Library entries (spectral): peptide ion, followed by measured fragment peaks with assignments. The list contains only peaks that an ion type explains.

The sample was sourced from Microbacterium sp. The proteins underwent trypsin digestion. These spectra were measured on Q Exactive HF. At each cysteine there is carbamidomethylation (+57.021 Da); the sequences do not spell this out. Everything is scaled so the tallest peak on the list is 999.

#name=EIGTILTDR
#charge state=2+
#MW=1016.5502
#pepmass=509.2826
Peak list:
74.061 27 [imm(T)] | 84.045 28 [imm(E-18)] | 86.097 355 [imm(L/I)] | 102.055 63 [a1] | 131.081 220 [int(GT-28)]
141.066 74 [int(GT-18)] | 158.093 18 [y1-17] | 159.077 93 [int(GT)] | 175.119 340 [y1] | 215.139 999 [a2]
225.123 165 [b2-18] | 243.134 79 [b2] | 272.161 23 [a3] | 273.120 18 [y2-17] | 282.146 44 [b3-18]
290.145 29 [y2] | 374.168 21 [y3-17] | 383.193 206 [b4-18] | 391.193 326 [y3] | 486.265 23 [y4-18]
487.246 27 [y4-17] | 504.277 821 [y4] | 617.361 402 [y5] | 718.409 80 [y6] | 757.416 61 [y7-18]
775.430 803 [y7]
Chance of being right: 0.99